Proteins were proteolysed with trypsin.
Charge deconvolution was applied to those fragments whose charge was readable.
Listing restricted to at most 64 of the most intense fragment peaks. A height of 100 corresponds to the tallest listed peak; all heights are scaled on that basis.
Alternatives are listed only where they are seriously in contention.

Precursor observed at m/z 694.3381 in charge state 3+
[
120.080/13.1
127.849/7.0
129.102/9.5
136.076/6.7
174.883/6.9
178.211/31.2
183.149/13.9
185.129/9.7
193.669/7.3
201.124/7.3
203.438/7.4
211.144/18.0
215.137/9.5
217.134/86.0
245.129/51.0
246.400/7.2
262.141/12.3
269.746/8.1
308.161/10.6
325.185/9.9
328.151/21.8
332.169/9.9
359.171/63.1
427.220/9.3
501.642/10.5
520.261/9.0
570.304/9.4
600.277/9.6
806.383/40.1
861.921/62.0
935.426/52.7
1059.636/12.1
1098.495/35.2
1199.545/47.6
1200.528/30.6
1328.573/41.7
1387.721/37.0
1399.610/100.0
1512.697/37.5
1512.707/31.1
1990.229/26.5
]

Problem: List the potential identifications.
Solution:
1. PFNPLLAETYEC[Carbamidomethyl]IRDDK 99%

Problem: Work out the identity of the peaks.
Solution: y2 262.141; y6 806.383; y7 935.426; y8 1098.495; y9 1199.545; y9^2 600.277; y10 1328.573; y11 1399.610; y12 1512.697; y14^2 861.921; b2 245.129; b3 359.171; y1-H2O 129.102; a2 217.134; internal-PL-CO 183.149; internal-LA 185.129; internal-PL 211.144; internal-NPL 325.185; F immonium 120.080; Y immonium 136.076

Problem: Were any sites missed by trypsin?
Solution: 1 found, after R14.

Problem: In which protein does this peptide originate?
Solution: Oxysterol-binding protein (LOC113493943, A0A7E5VHI8, Trichoplusia ni), residues 1892 to 1908.

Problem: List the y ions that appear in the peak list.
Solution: y2, y6, y7, y8, y9, y10, y11, y12 and y14.

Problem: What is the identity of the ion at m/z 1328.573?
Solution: At m/z 1328.573: y10, corresponding to the last 10 residues (ETYECIRDDK), charge 1+.